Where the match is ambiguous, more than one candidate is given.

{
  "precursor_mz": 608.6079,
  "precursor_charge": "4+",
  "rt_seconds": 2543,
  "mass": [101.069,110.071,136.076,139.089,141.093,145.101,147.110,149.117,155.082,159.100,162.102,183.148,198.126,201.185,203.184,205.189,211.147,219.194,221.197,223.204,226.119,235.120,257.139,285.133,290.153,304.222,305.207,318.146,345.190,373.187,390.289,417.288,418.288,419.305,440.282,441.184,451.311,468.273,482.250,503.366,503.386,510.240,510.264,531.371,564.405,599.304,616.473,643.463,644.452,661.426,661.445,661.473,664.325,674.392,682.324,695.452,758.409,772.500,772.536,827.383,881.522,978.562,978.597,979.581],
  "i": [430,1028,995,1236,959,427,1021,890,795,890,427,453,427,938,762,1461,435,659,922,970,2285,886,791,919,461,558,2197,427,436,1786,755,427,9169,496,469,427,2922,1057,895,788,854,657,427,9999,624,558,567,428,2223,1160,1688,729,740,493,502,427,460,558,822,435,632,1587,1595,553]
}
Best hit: [iTRAQ8plex]-LLLQATPQFHPGYPLK[iTRAQ8plex]
Probability correct: 90%
Next best: none close
Modified residues: an iTRAQ 8-plex tag on the N-terminus and an iTRAQ 8-plex tag on K16 | Elemental formula: C102[13C]14H183N27[15N]2O27 | Monoisotopic mass: 2430.4249 Da | Precursor error: -9.2 ppm | Intensity explained: 51% | Bonds covered: 9 of 15 | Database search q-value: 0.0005 | Source protein: Titin (TTN, A0ABI8A553) | Position in protein: 32763-32778 | Organism: Felis catus | Measured neutral mass: 2430.402 Da
Interpreted peaks: 101.07 immonium Q; 110.07 immonium H; 136.08 immonium Y; 305.21 intact tag; 390.29 a1; 418.29 b1; 451.31 y1; 503.39 a2; 510.24 int(PQFH); 531.37 b2; 564.41 y2; 616.47 a3; 644.45 b3; 661.45 y3; 772.50 b4; 881.52 y5; 978.60 y6

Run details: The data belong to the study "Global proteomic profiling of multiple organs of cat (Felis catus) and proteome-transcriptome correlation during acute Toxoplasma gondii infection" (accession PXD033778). The sample under study is from Felis catus. The sample: time: 7 days post-infection. Peptides were generated by digestion with trypsin. Run on TripleTOF 5600.